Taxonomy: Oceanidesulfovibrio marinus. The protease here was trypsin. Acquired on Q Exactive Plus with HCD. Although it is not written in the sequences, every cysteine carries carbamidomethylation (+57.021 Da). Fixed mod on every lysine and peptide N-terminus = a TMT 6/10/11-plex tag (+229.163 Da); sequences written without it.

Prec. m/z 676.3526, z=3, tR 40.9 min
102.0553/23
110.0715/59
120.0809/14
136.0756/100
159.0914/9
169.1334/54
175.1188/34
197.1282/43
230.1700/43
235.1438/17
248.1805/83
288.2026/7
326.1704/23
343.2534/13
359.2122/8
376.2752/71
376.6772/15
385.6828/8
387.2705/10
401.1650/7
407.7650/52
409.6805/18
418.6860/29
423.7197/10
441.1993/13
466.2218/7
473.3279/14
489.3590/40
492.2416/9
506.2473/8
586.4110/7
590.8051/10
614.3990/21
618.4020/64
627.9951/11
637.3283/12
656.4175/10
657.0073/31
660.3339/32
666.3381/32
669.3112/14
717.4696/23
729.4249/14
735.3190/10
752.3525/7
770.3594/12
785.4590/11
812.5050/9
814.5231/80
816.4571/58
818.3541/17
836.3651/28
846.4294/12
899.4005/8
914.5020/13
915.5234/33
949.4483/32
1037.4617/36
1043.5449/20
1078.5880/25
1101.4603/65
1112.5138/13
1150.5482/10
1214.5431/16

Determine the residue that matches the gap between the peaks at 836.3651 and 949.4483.
A difference of 113.0832 is observed; it matches leucine or isoleucine (L/I), residue mass 113.0841.

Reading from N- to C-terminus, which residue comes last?
R (arginine).

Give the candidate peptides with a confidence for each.
DM[+15.9949]QDTLYVSDNIVLR (confidence 99%)

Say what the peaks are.
136.08 (immonium Y), 816.46 (y7), 230.17 (cleaved tag), 175.12 (y1), 915.52 (y8), 949.45 (b6), 836.37 (b5), 1078.59 (y9), 614.40 (y5), 818.35 (b5-H2O), 729.42 (y6), 1112.51 (b7), 387.27 (y3), 735.32 (b4), 288.20 (y2)

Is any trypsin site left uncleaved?
Missed cleavages: none.